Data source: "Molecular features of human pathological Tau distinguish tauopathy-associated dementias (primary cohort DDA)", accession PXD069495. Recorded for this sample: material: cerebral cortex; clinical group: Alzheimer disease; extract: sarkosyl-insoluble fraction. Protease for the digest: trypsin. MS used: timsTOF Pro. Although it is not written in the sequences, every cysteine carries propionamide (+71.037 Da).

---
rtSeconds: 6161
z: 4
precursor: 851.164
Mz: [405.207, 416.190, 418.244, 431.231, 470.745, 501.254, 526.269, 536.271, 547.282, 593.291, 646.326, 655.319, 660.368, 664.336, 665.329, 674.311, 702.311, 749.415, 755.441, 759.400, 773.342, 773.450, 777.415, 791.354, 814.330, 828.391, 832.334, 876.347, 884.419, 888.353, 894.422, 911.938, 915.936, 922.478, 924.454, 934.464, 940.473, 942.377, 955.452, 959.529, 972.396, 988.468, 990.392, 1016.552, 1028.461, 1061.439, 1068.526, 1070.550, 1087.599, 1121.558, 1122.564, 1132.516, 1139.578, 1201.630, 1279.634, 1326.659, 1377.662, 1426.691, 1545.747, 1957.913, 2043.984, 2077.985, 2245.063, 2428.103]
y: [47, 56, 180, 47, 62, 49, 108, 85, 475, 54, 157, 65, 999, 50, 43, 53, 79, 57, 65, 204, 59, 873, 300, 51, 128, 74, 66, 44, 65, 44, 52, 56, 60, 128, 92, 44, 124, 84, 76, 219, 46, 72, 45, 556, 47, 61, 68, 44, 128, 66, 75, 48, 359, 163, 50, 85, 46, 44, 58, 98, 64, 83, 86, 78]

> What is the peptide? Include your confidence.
{"LATYSQLYQAWTEGLDWCNAGWLLEGSVR": 0.99}

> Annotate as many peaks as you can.
y4 = 418.244, b4-18 = 431.231, b5 = 536.271, y5 = 547.282, b6-18 = 646.326, y6 = 660.368, b6 = 664.336, a7 = 749.415, y7-18 = 755.441, b7-18 = 759.400, y7 = 773.450, b7 = 777.415, b8-18 = 922.478, b8 = 940.473, y8 = 959.529, y17^2 = 988.468, y9 = 1016.552, b9 = 1068.526, y10-17 = 1070.550, y10 = 1087.599, b10-18 = 1121.558, b10-18 isotope = 1122.564, b10 = 1139.578, y11 = 1201.630, b12 = 1426.691, y17-18 = 1957.913, y19-18 = 2245.063

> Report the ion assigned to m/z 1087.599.
m/z 1087.599 is y10: the last 10 residues (AGWLLEGSVR), charge 1+.